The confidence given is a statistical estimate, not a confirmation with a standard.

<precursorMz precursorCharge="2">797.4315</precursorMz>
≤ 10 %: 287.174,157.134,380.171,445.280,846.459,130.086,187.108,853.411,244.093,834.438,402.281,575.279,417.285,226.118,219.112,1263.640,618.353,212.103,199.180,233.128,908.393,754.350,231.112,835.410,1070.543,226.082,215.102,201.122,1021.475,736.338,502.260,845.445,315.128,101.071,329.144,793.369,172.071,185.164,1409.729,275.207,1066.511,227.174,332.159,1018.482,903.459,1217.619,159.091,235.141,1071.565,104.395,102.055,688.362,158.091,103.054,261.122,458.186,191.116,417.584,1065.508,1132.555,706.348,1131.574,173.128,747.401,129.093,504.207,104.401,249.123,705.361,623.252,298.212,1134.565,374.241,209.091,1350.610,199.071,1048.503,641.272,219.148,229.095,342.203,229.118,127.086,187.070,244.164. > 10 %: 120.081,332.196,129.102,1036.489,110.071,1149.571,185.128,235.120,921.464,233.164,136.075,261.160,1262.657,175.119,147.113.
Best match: LAFLLDSSESEVRK
P(correct): 99%
Formula: C70H116N18O24
Intensity explained: 57%
From protein: Carbamoyl phosphate synthase large chain (carB, A0ABR4R870)
Position in protein: 504-517
Precursor neutral mass: 1592.848 Da
Order taken from the database: L1-A2, S10-E11, V12-R13
Labelled peaks: immonium E at 102.055; immonium F at 120.081; y1-H2O at 129.102; y1-NH3 at 130.086; y1 at 147.113; a2 at 157.134; b2 at 185.128; internal-AF-CO at 191.116; internal-LL-CO at 199.180; internal-LD-CO at 201.122; internal-AF at 219.112; internal-LL at 227.174; internal-LD at 229.118; internal-FL-CO at 233.164; internal-FL at 261.160; b3 at 332.196; internal-LLD at 342.203; internal-FLL at 374.241; y3 at 402.281; a4 at 417.285; b4 at 445.280; y5 at 618.353; y12^2+ at 705.361; y6 at 747.401; y7 at 834.438; y8-H2O at 903.459; y8 at 921.464; y9-H2O at 1018.482; y9 at 1036.489; y10-H2O at 1131.574; y10-NH3 at 1132.555; y10 at 1149.571; y11 at 1262.657; y12 at 1409.729

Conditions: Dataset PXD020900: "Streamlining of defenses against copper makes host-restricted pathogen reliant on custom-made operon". The sample was obtained from Bordetella bronchiseptica. Peptides were generated by digestion with trypsin. The mass spectrometer was Q Exactive.